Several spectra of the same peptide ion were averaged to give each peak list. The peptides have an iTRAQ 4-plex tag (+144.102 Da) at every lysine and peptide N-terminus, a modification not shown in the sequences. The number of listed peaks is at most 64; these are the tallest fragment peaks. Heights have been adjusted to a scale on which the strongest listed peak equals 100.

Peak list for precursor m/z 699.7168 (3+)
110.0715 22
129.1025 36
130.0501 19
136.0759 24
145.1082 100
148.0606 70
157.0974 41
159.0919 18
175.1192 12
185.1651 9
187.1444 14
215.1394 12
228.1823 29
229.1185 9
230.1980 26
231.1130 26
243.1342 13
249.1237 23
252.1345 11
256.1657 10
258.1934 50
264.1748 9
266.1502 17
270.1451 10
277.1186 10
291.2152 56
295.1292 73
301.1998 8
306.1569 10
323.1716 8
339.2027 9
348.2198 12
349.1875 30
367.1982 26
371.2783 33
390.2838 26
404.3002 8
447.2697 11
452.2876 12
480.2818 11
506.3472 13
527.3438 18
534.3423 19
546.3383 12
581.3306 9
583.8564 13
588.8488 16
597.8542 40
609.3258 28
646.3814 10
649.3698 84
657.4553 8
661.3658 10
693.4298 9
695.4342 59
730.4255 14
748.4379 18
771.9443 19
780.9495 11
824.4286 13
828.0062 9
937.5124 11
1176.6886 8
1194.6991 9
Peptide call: ILYDVSSKPPATIEFE
Est. probability: 0.99
Close rivals: none found
Modifications: only the fixed ones; Order not shown by the fragments: S6-K8, P10-A11, I13-E14
Peak assignments: 148.0606 -> y1 | 295.1292 -> y2 | 258.1934 -> b1 | 371.2783 -> b2 | 534.3423 -> b3 | 649.3698 -> b4 | 748.4379 -> b5 | 1194.6991 -> b8 | 597.8542 -> b8^2+ | 646.3814 -> b9^2+ | 730.4255 -> b11^2+ | 780.9495 -> b12^2+ | 130.0501 -> y1-H2O | 277.1186 -> y2-H2O | 1176.6886 -> b8-H2O | 588.8488 -> b8-H2O^2+ | 771.9443 -> b12-H2O^2+ | 230.1980 -> a1 | 506.3472 -> a3 | 187.1444 -> TI-CO internal | 215.1394 -> TI internal | 243.1342 -> IE internal | 252.1345 -> PAT-H2O internal | 266.1502 -> PPA internal | 270.1451 -> PAT internal | 367.1982 -> PPAT internal | 447.2697 -> SSK internal | 480.2818 -> PPATI internal | 546.3383 -> VSSK internal | 609.3258 -> PPATIE internal | 136.0759 -> imm. Y | 145.1082 -> tag ion

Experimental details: Sample from Plasmodium falciparum. Acquired with HCD fragmentation.